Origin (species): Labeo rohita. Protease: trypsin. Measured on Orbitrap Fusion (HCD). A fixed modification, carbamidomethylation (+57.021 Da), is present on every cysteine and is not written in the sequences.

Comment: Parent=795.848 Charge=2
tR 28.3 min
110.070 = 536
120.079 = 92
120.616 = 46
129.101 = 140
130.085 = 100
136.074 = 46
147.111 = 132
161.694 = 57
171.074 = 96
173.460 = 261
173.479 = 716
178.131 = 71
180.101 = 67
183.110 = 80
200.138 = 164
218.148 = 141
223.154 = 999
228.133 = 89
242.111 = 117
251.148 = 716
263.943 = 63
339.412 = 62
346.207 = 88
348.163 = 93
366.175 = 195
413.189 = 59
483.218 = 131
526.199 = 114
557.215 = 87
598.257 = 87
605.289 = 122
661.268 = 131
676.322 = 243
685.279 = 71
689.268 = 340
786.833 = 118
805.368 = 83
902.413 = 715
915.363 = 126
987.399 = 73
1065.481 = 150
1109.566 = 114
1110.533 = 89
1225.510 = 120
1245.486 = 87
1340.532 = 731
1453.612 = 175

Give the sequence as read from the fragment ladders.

Precursor: m/z 795.848; charge: 2+; neutral mass: 1589.681 Da.

We read the y series from the C-terminus, starting from water plus a proton (19.018):
y1 147.111: +128.093 = K
y2 218.148: +71.037 = A
y3 346.207: +128.059 = Q
y? 605.289: +259.082 = a gap consistent with C(+57.02) + V, or M + Q
y? 676.322: +71.033 = A
y? 805.368: +129.046 = E
y? 902.413: +97.045 = P
y? 1065.481: +163.068 = Y
y? 1225.510: +160.029 = C(+57.02)
y? 1340.532: +115.022 = D
y? 1453.612: +113.080 = L/I
Going from the last y ion to the whole peptide (MH+): 137.08 = H

b series, read from the N-terminus, starting from a proton (1.007):
b2 251.148: +250.141 = a gap consistent with H + L/I
b3 366.175: +115.027 = D
b4 526.199: +160.024 = C(+57.02)
b5 689.268: +163.069 = Y
b7 915.363: +226.095 = a gap consistent with E + P
b? 1245.486: +330.123 = an unassigned stretch
The last b ion falls 327.19 short of MH+ minus water, which corresponds to an unassigned stretch

From these steps alone: HLDCYPEA{259.082}QAK. Read L as L or I.

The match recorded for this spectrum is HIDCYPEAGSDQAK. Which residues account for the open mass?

The gap of 259.082 is GSD, calculated 259.080.
Total: 1589.678 Da calculated, 1589.681 Da from the precursor.

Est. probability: 99%
Peak labels:
ion	m/z
immonium H	110.07
y1-H2O	129.10
y1-NH3	130.09
immonium Y	136.07
y1	147.11
y2-H2O	200.14
y2	218.15
a2	223.15
b2	251.15
y3	346.21
b3-H2O	348.16
b3	366.18
b4	526.20
int(PEAGSD)	557.22
y6	605.29
y7	676.32
b5	689.27
precursor-H2O 2+	786.83
y8	805.37
y9	902.41
b7	915.36
y10	1065.48
y11	1225.51
b11	1245.49
y12	1340.53
y13	1453.61